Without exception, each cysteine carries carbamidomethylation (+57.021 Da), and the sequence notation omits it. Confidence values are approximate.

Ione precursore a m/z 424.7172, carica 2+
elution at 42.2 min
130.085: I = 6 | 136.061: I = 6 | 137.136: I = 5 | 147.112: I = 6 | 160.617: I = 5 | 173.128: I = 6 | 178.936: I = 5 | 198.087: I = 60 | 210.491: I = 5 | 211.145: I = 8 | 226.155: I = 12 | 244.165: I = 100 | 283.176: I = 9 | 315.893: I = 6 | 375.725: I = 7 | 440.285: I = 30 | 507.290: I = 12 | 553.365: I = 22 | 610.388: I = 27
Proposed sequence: S[Phospho]AGLPVPK 0.99
Calculated monoisotopic mass: 847.4205 Da
Precursor mass error: -0.7 ppm
Intensity explained: 86%
Bonds covered: 5 of 7
Residues whose order the peaks leave open: S1-A2, P5-V6
Ion assignments:
130.085: I = 6 <y1-NH3> | 136.061: I = 6 <n/a> | 137.136: I = 5 <n/a> | 147.112: I = 6 <y1> | 160.617: I = 5 <n/a> | 173.128: I = 6 <n/a> | 178.936: I = 5 <n/a> | 198.087: I = 60 <b3-H3PO4> | 210.491: I = 5 <n/a> | 211.145: I = 8 <internal LP> | 226.155: I = 12 <y2-H2O> | 244.165: I = 100 <y2> | 283.176: I = 9 <n/a> | 315.893: I = 6 <n/a> | 375.725: I = 7 <prec-H3PO4(2+)> | 440.285: I = 30 <y4> | 507.290: I = 12 <b6-H3PO4> | 553.365: I = 22 <y5> | 610.388: I = 27 <y6>

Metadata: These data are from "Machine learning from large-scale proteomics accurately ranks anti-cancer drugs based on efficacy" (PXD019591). organism=Homo sapiens. Proteomic and phosphoproteomic profiling of a panel of AML, esophageal and hepatocellular carcinoma cell lines, each grown in three independent cultures, to train a machine learning model that ranks anti-cancer drugs by efficacy. Runs are basal profiles without drug treatment. Experimental condition: material: cancer cell line. The protein sample was treated with trypsin for digestion. The spectra were recorded on Q Exactive Plus.